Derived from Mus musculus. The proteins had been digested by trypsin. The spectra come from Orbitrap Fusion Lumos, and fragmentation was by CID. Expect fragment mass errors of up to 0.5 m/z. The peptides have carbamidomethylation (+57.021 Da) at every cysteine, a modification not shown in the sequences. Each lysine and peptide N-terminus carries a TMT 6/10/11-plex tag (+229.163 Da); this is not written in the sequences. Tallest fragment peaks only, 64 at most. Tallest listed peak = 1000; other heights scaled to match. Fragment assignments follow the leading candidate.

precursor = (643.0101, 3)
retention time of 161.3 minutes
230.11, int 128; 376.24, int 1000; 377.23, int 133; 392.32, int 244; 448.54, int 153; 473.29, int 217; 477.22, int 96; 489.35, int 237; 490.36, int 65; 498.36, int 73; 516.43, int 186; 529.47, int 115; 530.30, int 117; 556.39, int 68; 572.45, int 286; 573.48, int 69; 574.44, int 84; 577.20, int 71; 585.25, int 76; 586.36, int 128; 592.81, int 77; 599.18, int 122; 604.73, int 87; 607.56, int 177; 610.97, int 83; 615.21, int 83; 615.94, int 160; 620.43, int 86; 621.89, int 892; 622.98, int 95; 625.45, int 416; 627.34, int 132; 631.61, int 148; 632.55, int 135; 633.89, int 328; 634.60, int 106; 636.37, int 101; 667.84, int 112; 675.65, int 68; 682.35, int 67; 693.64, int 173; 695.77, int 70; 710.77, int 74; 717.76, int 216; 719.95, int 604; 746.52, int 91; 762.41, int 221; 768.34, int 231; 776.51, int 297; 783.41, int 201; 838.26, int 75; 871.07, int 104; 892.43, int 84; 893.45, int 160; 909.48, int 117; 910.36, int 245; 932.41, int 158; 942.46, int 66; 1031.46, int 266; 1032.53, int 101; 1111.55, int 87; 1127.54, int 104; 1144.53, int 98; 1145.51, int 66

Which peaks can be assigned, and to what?
376.24 (y1 +K), 489.35 (y2 +I), 636.37 (y3 +M(ox)), 783.41 (y4 +M(ox)), 392.32 (y4++), 498.36 (y6++ +VL), 932.41 (b6), 1031.46 (b7 +V), 516.43 (b7++), 1144.53 (b8 +L), 719.95 (b10++ +M(ox)M(ox)), 776.51 (b11++ +I), 710.77 (b10-H2O++), 377.23 (y1 M+1), 490.36 (y2 M+1), 1032.53 (b7 M+1), 1145.51 (b8 M+1)

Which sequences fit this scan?
IEEDSEVLM(ox)M(ox)IK - 99%

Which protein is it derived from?
Protein CutA (Cuta, Q9CQ89), residues 111 to 122.

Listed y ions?
y1, y2, y3, y4 and y6.

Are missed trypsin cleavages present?
None present.

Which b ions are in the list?
b6, b7, b8, b10 and b11.